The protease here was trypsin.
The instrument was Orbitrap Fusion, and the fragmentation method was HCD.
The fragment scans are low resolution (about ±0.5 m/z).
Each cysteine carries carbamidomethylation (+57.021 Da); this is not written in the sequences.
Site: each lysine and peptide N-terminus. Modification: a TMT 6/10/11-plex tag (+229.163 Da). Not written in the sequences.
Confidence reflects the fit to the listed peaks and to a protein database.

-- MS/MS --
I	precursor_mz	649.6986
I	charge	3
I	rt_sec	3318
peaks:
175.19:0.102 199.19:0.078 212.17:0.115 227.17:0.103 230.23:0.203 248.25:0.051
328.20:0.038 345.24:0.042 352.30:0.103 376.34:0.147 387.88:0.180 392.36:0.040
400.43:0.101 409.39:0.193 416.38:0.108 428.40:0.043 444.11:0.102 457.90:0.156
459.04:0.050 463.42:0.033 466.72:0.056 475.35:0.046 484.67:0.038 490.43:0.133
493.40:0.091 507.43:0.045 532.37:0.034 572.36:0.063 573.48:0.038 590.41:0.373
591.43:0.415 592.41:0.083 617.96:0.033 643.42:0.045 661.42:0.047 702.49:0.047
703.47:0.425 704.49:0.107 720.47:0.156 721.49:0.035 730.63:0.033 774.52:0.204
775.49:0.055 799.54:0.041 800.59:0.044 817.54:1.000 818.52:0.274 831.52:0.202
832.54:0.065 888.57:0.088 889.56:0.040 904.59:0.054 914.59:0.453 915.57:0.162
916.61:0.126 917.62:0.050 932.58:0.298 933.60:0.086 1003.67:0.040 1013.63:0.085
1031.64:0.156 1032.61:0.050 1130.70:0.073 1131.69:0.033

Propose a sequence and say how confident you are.
1) STGDIAGTVVPETNK (prob. 99%)

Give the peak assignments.
376.34: y1, 490.43: y2, 591.43: y3, 720.47: y4, 817.54: y5, 409.39: y5 2+, 916.61: y6, 475.35: b3, 590.41: b4, 703.47: b5, 774.52: b6, 387.88: b6 2+, 831.52: b7, 416.38: b7 2+, 932.58: b8, 1031.64: b9, 1130.70: b10, 702.49: y4-H2O, 799.54: y5-H2O, 800.59: y5-NH3, 572.36: b4-H2O, 914.59: b8-H2O, 457.90: b8-H2O 2+, 1013.63: b9-H2O, 507.43: b9-H2O 2+, 592.41: y3 iso1, 704.49: b5 iso1, 721.49: y4 iso1, 775.49: b6 iso1, 818.52: y5 iso1, 832.54: b7 iso1, 915.57: b8-H2O iso1, 917.62: y6 iso1, 933.60: b8 iso1, 1032.61: b9 iso1, 1131.69: b10 iso1

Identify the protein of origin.
Tight junction protein 2 (TJP2, Q9UDY2), residues 461 to 475.

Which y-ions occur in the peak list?
y1, y2, y3, y4, y5 and y6.